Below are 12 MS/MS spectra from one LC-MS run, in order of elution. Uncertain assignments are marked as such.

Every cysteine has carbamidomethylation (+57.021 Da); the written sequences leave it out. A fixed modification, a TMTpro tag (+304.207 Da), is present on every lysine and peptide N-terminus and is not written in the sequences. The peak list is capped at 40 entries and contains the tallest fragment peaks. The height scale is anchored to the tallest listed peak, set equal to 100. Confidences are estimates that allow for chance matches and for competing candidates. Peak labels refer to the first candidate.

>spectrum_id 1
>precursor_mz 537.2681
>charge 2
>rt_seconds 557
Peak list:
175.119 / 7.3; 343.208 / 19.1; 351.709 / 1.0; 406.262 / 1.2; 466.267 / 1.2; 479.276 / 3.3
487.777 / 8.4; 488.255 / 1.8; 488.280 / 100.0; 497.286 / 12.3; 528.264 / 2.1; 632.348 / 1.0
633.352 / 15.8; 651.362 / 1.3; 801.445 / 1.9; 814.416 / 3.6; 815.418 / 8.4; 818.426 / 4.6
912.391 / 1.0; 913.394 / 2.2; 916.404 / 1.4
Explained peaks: 488.280 (p-H3PO4++); 343.208 (y3); 633.352 (b4-H3PO4); 175.119 (y1); 528.264 (p-H2O++); 801.445 (b6-H3PO4); 406.262 (b1)
Proposed peptides:
  TTGS[Phospho]PAR	fairly high, 90%
Formula: C35[13C]7H74N11[15N]2O17P

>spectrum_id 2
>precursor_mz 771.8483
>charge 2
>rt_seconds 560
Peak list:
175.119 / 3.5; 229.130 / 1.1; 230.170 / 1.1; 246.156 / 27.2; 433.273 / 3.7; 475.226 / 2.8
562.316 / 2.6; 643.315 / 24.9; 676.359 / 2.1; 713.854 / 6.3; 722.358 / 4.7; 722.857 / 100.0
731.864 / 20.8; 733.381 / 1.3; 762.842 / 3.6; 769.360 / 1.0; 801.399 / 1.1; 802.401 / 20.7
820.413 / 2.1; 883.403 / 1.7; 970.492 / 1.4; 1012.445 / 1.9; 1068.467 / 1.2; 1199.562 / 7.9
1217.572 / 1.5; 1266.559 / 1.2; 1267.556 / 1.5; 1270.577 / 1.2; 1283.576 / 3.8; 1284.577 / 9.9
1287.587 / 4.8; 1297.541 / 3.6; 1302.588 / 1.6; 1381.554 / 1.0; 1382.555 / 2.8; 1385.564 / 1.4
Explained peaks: 722.857 (p-H3PO4++); 246.156 (y2); 643.315 (y7); 802.401 (b5-H3PO4); 1199.562 (b10-H3PO4); 433.273 (b1); 762.842 (p-H2O++); 1297.541 (b10); 175.119 (y1); 475.226 (y5); 562.316 (b2); 676.359 (b3); 1012.445 (y11-H3PO4); 883.403 (y10-H3PO4); 970.492 (b7-H3PO4); 733.381 (b4); 1068.467 (b7); 229.130 (y2-NH3); 769.360 (y9-H3PO4)
Proposed peptides:
  QENGS[Phospho]PAGGDAR	high, 99%
Formula: C52[13C]7H97N18[15N]2O26P

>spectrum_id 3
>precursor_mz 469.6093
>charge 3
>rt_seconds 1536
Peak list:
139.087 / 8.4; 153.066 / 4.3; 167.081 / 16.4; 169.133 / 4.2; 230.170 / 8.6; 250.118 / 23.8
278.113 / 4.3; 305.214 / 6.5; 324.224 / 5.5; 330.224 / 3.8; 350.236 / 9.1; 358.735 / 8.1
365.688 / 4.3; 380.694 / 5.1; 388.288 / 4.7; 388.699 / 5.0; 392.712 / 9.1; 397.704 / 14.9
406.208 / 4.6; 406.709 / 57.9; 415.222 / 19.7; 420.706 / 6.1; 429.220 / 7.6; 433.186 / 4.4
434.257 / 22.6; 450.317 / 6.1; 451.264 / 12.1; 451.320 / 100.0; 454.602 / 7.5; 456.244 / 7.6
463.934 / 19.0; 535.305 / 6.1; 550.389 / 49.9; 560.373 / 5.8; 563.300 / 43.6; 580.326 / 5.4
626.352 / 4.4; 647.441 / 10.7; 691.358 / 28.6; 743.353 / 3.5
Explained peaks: 451.320 (y1); 550.389 (y2); 563.300 (b2); 691.358 (b3); 434.257 (b1); 463.934 (p-NH3+++); 167.081 (int S[Dehydrated]P); 647.441 (y3); 139.087 (int S[Dehydrated]P-CO); 358.735 (y4++); 305.214 (whole tag); 535.305 (a2); 324.224 (y3++); 743.353 (b4-NH3)
Proposed peptides:
  EEQS[Dehydrated]PVK	fairly high, 90%
Formula: C50[13C]14H105N11[15N]4O19

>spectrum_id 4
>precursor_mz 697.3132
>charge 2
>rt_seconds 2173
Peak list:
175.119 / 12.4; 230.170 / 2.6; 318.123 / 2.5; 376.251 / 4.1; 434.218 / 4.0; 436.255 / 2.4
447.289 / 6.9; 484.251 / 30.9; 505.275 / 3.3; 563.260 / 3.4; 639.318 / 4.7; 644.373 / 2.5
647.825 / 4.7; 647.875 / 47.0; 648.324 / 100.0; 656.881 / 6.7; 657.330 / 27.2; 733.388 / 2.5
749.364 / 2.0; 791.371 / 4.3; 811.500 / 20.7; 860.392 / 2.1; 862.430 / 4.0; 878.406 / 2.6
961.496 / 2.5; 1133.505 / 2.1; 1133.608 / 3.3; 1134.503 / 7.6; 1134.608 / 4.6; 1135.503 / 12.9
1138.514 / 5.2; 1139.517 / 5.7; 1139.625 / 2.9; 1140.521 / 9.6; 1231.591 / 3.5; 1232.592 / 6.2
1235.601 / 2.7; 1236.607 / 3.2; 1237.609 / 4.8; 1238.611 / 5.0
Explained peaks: 648.324 (p-H3PO4++); 175.119 (y1); 791.371 (y6); 862.430 (b5-H3PO4); 434.218 (y3); 563.260 (y4); 505.275 (b2-H3PO4); 733.388 (b4-H3PO4); 961.496 (b6-H3PO4); 318.123 (y2-NH3); 436.255 (b1); 860.392 (y7-H3PO4)
Proposed peptides:
  MS[Phospho]VEEVCR	fairly high, 95%
Formula: C47[13C]7H94N13[15N]2O21PS2

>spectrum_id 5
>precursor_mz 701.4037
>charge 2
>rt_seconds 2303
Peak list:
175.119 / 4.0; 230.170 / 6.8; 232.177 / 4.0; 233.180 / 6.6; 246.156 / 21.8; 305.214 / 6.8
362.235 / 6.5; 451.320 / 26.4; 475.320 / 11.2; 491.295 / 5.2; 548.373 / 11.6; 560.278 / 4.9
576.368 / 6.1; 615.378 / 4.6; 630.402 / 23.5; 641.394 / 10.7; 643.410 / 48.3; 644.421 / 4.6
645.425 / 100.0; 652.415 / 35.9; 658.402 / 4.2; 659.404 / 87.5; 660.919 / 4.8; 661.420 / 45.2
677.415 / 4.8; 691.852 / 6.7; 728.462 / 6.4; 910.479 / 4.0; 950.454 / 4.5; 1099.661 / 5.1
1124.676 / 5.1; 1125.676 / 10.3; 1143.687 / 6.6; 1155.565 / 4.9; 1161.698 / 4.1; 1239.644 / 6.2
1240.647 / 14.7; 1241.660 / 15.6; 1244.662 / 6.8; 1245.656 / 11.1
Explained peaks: 645.425 (y3); 659.404 (b4-H3PO4); 652.415 (p-H3PO4++); 451.320 (y1); 548.373 (y2); 475.320 (b2); 305.214 (whole tag); 362.235 (b1); 728.462 (y4-H3PO4); 576.368 (b3)
Proposed peptides:
  GITT[Phospho]PPK	high, 99%
Formula: C48[13C]14H107N10[15N]4O19P

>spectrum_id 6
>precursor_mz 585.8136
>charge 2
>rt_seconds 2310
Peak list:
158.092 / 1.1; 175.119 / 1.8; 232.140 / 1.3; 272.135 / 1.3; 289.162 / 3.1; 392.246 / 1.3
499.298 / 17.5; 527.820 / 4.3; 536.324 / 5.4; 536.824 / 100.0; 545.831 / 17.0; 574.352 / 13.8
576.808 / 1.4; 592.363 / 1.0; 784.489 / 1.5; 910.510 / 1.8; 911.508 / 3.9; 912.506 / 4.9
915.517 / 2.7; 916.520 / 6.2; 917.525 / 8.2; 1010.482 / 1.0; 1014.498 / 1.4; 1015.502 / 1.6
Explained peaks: 536.824 (p-H3PO4++); 499.298 (y5); 574.352 (b3-H3PO4); 289.162 (y3); 175.119 (y1); 784.489 (b5-H3PO4); 576.808 (p-H2O++); 272.135 (y3-NH3); 392.246 (b1); 232.140 (y2); 158.092 (y1-NH3)
Proposed peptides:
  SLS[Phospho]PLGGR	high, 98%
Formula: C41[13C]7H85N12[15N]2O17P

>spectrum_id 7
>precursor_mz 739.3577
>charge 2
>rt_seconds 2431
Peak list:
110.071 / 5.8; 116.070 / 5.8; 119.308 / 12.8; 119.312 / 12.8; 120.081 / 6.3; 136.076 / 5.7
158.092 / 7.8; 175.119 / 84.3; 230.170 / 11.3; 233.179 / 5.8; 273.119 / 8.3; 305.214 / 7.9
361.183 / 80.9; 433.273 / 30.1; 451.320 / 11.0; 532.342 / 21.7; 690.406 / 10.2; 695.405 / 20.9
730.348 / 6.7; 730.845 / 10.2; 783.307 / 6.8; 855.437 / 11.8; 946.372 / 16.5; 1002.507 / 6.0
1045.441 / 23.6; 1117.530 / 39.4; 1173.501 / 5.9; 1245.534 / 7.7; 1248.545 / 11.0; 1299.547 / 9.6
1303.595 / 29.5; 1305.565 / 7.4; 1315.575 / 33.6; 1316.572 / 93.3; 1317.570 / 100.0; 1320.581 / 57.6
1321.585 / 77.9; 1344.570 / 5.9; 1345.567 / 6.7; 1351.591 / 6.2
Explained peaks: 175.119 (y1); 361.183 (y3); 1117.530 (b6); 433.273 (b1); 1303.595 (b8); 1045.441 (y8); 532.342 (b2); 695.405 (b3); 946.372 (y7); 855.437 (b4); 730.845 (p-NH3++); 273.119 (y2-NH3); 305.214 (whole tag); 158.092 (y1-NH3); 783.307 (y6); 730.348 (p-H2O++); 120.081 (immonium F); 1002.507 (b5); 136.076 (immonium Y)
Proposed peptides:
  QVYCFDADR	high, 99%
Formula: C58[13C]7H97N15[15N]2O20S

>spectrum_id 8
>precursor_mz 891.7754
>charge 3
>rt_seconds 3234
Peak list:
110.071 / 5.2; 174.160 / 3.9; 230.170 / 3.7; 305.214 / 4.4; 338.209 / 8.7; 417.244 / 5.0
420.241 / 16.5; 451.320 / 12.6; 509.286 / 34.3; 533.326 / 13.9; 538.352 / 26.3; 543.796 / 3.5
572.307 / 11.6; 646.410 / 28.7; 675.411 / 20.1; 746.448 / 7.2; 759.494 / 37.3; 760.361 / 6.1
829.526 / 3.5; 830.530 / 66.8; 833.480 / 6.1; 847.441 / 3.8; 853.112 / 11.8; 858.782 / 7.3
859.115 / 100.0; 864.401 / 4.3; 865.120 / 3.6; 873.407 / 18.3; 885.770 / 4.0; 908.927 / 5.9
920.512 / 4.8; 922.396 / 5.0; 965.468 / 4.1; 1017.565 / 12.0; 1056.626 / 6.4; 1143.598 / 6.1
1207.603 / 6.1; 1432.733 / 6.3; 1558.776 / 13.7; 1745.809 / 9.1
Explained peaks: 859.115 (p-H3PO4+++); 830.530 (b5); 759.494 (b4); 509.286 (y7++); 646.410 (b3); 538.352 (y2); 675.411 (y3); 873.407 (y14-H3PO4++); 420.241 (b1); 533.326 (b2); 1558.776 (b12-H3PO4); 451.320 (y1); 1017.565 (y7); 572.307 (y9-H3PO4++); 1745.809 (y14-H3PO4); 338.209 (y3++); 746.448 (y4); 1056.626 (b7); 1432.733 (b10); 760.361 (y12-H3PO4++); 1143.598 (y9-H3PO4); 833.480 (y5); 908.927 (y15-H3PO4++); 110.071 (immonium H); 922.396 (y14++); 417.244 (y5++); 920.512 (y6); 305.214 (whole tag); 965.468 (y16-H3PO4++); 885.770 (p-H2O+++); 543.796 (y8-H3PO4++)
Proposed peptides:
  DIILAPESCEGS[Phospho]PSSAHSK	high, 99%
Formula: C98[13C]14H184N25[15N]4O41PS

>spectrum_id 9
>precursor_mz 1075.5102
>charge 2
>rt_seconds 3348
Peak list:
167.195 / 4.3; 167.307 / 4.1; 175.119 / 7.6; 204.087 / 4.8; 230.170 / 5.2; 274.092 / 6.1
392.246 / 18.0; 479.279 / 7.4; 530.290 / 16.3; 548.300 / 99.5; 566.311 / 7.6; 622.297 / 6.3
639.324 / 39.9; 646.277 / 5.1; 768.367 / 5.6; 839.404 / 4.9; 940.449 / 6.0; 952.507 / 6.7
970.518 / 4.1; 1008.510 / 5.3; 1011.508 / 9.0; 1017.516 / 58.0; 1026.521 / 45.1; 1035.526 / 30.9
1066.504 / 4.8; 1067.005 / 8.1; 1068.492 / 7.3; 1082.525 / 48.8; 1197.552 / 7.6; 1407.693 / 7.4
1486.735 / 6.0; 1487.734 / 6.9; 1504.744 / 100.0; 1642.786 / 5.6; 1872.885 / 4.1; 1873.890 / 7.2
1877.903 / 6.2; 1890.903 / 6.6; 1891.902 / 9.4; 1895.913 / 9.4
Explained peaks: 1504.744 (y14); 548.300 (b3-H3PO4); 1082.525 (y10); 1026.521 (p-H3PO4++); 639.324 (y5); 392.246 (b1); 1067.005 (p-NH3++); 1197.552 (y11); 175.119 (y1); 1407.693 (y13); 479.279 (b2); 1068.492 (b7); 1487.734 (y14-H2O 13C); 622.297 (y5-NH3); 940.449 (y8); 1486.735 (y14-H2O); 768.367 (y6); 646.277 (b3); 839.404 (y7); 1066.504 (p-H2O++); 970.518 (b7-H3PO4)
Proposed peptides:
  SSS[Phospho]PPIDAATAEPYGFR	high, 99%
Formula: C86[13C]7H142N21[15N]2O33P

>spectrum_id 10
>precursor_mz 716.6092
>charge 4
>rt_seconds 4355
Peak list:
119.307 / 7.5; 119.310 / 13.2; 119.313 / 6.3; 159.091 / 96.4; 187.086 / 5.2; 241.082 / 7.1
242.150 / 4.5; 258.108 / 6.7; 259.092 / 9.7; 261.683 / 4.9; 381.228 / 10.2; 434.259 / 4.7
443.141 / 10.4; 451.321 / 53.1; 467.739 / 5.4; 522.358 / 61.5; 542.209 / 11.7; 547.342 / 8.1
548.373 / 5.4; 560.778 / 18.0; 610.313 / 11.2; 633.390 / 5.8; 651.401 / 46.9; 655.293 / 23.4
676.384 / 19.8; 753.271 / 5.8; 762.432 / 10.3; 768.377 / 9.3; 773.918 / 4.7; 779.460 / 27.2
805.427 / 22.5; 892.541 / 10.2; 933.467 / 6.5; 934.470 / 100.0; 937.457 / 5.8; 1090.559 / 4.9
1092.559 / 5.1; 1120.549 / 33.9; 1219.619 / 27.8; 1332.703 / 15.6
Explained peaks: 934.470 (b5); 159.091 (immonium W); 522.358 (y2); 451.321 (y1); 651.401 (y3); 1120.549 (b6); 1219.619 (b7); 779.460 (y4); 805.427 (b4); 676.384 (b3); 1332.703 (b8); 762.432 (y4-NH3); 892.541 (y5); 381.228 (y4-H2O++); 259.092 (int EE); 547.342 (b2); 241.082 (int EE-H2O); 258.108 (int QE); 633.390 (y3-H2O); 1092.559 (a6); 261.683 (y2++); 773.918 (y11-H3PO4++); 434.259 (b1); 242.150 (int IQ)
Proposed peptides:
  ELEEEWVIVS[Phospho]DEEIQEAK	high, 99%
Formula: C111[13C]14H198N23[15N]4O46P

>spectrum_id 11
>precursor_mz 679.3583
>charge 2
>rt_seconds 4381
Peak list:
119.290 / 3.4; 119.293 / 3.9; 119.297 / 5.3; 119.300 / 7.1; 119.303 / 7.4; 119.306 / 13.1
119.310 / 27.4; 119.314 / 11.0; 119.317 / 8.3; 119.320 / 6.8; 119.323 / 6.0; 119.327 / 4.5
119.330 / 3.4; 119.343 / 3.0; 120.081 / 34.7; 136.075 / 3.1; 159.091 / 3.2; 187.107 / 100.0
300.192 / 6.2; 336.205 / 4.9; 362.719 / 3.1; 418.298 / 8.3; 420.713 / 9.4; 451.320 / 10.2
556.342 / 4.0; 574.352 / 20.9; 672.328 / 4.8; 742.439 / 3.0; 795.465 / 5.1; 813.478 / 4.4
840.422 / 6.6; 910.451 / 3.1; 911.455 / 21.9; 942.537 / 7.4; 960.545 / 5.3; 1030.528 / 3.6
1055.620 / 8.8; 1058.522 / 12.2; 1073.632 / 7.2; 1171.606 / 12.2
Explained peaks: 187.107 (y2); 120.081 (immonium F); 911.455 (b6); 574.352 (b3-H3PO4); 1058.522 (b7); 1171.606 (b8); 418.298 (b1); 1073.632 (b8-H3PO4); 840.422 (b5); 300.192 (y3); 960.545 (b7-H3PO4); 672.328 (b3); 813.478 (b6-H3PO4); 1030.528 (a7); 742.439 (b5-H3PO4)
Proposed peptides:
  LSS[Phospho]PAAFLPA	medium, 75%
  LS[Phospho]SPAAFLPA	very low, 25%

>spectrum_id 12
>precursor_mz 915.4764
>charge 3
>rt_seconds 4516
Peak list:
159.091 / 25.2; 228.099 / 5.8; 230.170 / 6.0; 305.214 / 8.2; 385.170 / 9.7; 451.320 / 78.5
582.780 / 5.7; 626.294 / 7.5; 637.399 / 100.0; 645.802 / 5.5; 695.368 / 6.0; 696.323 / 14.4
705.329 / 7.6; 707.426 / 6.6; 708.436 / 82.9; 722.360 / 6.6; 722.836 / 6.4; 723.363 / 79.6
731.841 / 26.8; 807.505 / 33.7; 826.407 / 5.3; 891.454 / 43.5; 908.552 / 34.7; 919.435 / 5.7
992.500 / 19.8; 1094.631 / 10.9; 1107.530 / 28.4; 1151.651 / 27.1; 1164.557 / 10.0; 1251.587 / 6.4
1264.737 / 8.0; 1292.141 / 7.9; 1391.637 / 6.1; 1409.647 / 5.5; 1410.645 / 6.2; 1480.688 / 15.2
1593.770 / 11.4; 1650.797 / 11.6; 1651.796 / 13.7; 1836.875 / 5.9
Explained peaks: 637.399 (y2); 708.436 (y3); 723.363 (b4); 451.320 (y1); 891.454 (b6); 908.552 (y5); 807.505 (y4); 1107.530 (b8); 1151.651 (y7); 159.091 (immonium W); 992.500 (b7); 1480.688 (b13); 1651.796 (b15 13C); 1650.797 (b15); 1593.770 (b14); 1094.631 (y6); 1164.557 (b9); 385.170 (int PATD); 305.214 (whole tag); 1264.737 (y8); 1251.587 (b10); 1410.645 (b12 13C); 1391.637 (b12-H2O); 695.368 (a4); 1836.875 (b16); 1409.647 (b12)
Proposed peptides:
  YDS[Dehydrated]APATDGSGTALGWTVAWK	low, 55%
  YD[Dehydrated]SAPATDGSGTALGWTVAWK	very low, 35%

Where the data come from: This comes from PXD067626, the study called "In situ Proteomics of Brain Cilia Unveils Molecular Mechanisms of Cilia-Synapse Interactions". Biological source: Mus musculus. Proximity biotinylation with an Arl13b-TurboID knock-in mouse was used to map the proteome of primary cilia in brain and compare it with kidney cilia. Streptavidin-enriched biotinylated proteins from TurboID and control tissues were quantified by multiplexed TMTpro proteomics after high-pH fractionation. Conditions of this sample: extract: streptavidin-enriched biotinylated proteins. The proteins had been digested by trypsin. The data were collected using HCD fragmentation.